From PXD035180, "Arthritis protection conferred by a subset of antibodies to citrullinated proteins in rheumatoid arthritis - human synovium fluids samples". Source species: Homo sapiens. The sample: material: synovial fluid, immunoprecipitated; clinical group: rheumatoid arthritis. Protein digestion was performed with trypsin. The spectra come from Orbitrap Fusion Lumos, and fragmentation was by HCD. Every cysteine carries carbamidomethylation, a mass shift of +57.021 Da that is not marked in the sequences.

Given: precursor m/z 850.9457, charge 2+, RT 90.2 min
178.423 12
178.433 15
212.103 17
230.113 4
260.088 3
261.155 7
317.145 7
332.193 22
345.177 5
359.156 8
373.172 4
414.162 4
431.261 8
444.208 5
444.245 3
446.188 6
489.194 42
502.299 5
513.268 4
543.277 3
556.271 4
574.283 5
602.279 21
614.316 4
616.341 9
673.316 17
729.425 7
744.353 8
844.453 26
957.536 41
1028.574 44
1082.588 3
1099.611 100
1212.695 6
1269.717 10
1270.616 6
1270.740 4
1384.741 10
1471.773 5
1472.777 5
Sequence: (+43.01)-SVSDGIAALDLNAVANK
How sure: 90%
Not ruled out: nothing close
Theoretical neutral mass: 1699.8741 Da
Precursor mass error: +1.6 ppm
Share of listed intensity explained: 87%
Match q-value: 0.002
Protein: Apolipoprotein B-100 (APOB, P04114)
Position in protein: 3830-3846
Protein's organism: Homo sapiens
Ions assigned:
261.16 y2+ +NK
332.19 y3+ +A
431.26 y4+ +V
502.30 y5+ +A
616.34 y6+ +N
729.43 y7+ +L
844.45 y8+ +D
957.54 y9+ +L
1028.57 y10+ +A
1099.61 y11+ +A
1212.70 y12+ +I
1269.72 y13+ +G
1384.74 y14+ +D
1471.77 y15+ +S
230.11 b2+ +(+43.01)-SV
317.15 b3+ +S
489.19 b5+ +DG
602.28 b6+ +I
673.32 b7+ +A
744.35 b8+ +A
1082.59 y11-NH3+
212.10 b2-H2O+
414.16 b4-H2O+
574.28 a6+
260.09 int(SDG)
359.16 int(VSDG)
373.17 int(SDGI)
1472.78 y15+ iso1